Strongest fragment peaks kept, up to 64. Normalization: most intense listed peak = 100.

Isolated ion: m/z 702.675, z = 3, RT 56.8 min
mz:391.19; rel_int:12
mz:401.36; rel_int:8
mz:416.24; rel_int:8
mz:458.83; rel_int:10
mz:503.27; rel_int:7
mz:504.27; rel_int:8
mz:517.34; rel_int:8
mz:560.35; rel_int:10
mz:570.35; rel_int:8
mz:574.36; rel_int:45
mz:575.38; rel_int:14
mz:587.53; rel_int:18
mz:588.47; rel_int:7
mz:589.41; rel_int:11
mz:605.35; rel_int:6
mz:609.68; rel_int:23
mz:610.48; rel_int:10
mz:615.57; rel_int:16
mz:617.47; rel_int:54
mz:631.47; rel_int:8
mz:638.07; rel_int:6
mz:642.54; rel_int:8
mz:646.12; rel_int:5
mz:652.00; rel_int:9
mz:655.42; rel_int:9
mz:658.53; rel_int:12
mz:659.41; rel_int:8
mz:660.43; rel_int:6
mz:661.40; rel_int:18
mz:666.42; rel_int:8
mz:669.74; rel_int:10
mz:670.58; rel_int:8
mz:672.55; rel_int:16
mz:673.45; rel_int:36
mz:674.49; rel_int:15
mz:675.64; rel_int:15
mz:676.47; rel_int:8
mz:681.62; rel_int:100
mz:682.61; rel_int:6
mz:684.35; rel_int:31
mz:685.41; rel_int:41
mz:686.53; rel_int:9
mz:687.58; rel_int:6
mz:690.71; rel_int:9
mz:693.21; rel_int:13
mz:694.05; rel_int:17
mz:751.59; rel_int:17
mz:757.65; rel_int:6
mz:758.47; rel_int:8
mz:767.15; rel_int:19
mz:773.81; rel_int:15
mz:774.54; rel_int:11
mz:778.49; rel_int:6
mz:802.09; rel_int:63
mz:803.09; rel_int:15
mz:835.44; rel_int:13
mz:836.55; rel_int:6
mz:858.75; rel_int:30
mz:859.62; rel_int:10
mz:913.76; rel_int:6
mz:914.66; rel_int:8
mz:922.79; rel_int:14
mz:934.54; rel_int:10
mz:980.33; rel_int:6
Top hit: M(ox)DQITAQKEEDKVGGTPSR
Conf.: 99%
Alternatives: none close
Formula: C85H144N26O34S | Calculated mass: 2105.0059 Da | Matched intensity: 33% | Backbone bonds with an ion: 9 of 18 | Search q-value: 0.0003 | Protein: Synaptopodin-2 (SYNPO2, Q9UMS6) | Protein positions: 502-520 | Species: Homo sapiens | Observed mass: 2105.003 Da
Peak assignments:
b3 391.19
y9²⁺ 458.83
b4 504.27
y5 517.34
y6 574.36
y6 iso1 575.38
b5 605.35
y12²⁺ 652.00
y7-H2O 655.42
y7 673.45
y7 iso1 674.49
y14²⁺ 751.59
b13²⁺ 767.15
y15²⁺ 802.09
y16²⁺ 858.75
y17²⁺ or b17²⁺ 922.79
y18²⁺ 980.33

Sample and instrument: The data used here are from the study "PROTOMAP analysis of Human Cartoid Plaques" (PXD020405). Species sampled: Homo sapiens. Experimental condition: material: carotid atherosclerotic plaque tissue; clinical group: carotid atherosclerosis; method: SDS-PAGE in-gel tryptic digest, label-free LC-MS/MS; fraction: gel band 3. The peptides come from proteins digested with trypsin. The fragments were produced by CID. Fragment masses are of low resolution, good to about 0.5 m/z.